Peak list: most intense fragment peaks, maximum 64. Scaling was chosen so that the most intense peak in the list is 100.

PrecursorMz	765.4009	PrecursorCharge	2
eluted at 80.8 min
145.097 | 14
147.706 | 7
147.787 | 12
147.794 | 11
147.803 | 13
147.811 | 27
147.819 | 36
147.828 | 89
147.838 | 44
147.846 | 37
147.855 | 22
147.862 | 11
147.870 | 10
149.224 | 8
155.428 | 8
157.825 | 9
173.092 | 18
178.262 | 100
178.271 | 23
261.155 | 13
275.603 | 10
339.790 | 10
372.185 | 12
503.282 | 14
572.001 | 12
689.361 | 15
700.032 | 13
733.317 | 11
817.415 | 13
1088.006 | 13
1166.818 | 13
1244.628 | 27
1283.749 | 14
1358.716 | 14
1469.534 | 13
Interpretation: TAIDQALQWLENK, 0.99
PTMs: none; Mass error: -0.9 ppm; Matched intensity: 18%; Precursor neutral mass: 1528.787 Da
Fragment annotation:
a2: 145.097
b2: 173.092
y2: 261.155
y3-H2O: 372.185
y4: 503.282
y5: 689.361
y6: 817.415
y10: 1244.628

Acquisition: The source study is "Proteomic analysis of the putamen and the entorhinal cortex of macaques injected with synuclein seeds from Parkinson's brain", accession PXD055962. Putamen and entorhinal cortex patches lysed in RIPA; 5 µg protein short SDS-PAGE, in-gel trypsin digestion, peptide extraction; label-free LC-MS/MS on Orbitrap Fusion Lumos. Sample details: organism: Papio (baboon). Protease for the digest: trypsin. MS2 spectra: HCD, acquired on Orbitrap Fusion Lumos.